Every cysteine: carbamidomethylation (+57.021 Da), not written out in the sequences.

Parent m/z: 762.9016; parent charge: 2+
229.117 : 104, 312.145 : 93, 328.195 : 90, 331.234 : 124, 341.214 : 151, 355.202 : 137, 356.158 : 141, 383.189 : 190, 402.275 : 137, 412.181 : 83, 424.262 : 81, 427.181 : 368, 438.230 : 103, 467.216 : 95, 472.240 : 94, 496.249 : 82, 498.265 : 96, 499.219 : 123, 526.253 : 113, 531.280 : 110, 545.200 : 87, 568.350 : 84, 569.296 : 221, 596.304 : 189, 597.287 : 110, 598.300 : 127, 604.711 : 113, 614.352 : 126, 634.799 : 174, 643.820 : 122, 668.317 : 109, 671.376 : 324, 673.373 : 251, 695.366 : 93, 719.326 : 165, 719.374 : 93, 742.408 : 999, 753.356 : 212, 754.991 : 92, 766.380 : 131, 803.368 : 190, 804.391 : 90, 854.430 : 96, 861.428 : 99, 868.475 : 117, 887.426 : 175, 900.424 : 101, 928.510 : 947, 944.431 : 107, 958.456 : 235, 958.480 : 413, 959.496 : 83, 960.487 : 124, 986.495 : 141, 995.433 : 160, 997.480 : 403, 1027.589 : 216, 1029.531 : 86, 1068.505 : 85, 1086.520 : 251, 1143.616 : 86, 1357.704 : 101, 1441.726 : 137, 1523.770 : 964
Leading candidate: APDVDVSVAGPDAALK (almost certain, 99%)
Mods: none
Theoretical neutral mass: 1523.7831 Da
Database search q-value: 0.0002
Source protein: AHNAK nucleoprotein (Ahnak, E9Q616)
Organism: Mus musculus
Observed mass: 1523.789 Da
Residues the ladder does not order: A1-V4, S7-V8, P11-D12, A14-K16
Fragment ions: 331.234 -> y3 | 402.275 -> y4 | 614.352 -> y6 | 671.376 -> y7 | 742.408 -> y8 | 928.510 -> y10 | 1027.589 -> y11 | 383.189 -> b4 | 597.287 -> b6 | 854.430 -> b9 | 569.296 -> a6 | 427.181 -> int PDVD | 526.253 -> int PDVDV

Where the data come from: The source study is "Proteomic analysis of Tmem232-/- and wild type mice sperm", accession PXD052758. Organism of origin: Mus musculus. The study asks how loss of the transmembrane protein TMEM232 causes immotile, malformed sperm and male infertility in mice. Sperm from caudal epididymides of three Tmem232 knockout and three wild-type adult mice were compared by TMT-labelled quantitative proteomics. Digest: trypsin. The experiment used timsTOF Pro as its mass spectrometer. Multiply charged fragments may be listed at their singly charged m/z, since the data were charge-deconvoluted.